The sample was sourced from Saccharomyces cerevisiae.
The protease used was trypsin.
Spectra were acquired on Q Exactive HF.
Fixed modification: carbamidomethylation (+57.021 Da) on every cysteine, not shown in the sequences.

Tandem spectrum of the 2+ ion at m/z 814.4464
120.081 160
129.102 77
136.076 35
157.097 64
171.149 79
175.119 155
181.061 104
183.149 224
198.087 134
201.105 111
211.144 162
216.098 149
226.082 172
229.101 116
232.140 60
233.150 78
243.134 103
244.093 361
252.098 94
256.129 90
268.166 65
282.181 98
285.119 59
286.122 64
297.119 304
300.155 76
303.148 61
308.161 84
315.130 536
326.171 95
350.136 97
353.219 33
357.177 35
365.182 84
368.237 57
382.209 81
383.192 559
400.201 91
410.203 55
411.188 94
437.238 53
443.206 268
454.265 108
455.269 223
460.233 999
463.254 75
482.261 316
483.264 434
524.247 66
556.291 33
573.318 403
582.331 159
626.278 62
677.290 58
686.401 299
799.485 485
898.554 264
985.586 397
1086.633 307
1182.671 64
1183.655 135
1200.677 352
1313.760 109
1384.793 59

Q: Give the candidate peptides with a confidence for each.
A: QDALNTSVLLLPMGR [very high, 99%]

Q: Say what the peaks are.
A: y1 (175.119) | internal LP-28 (183.149) | internal PM-28 (201.105) | internal LP (211.144) | a2 (216.098) | b2-18 (226.082) | internal PM (229.101) | y2 (232.140) | b2 (244.093) | internal PMG (286.122) | b3-18 (297.119) | internal DAL (300.155) | b3 (315.130) | b4-18 (410.203) | b4-17 (411.188) | y4-17 (443.206) | internal LLPM (455.269) | y4 (460.233) | b5-18 (524.247) | y5-17 (556.291) | y5 (573.318) | b6-17 (626.278) | y6 (686.401) | y7 (799.485) | y8 (898.554) | y9 (985.586) | y10 (1086.633) | y11-18 (1182.671) | y11-17 (1183.655) | y11 (1200.677) | y12 (1313.760) | y13 (1384.793)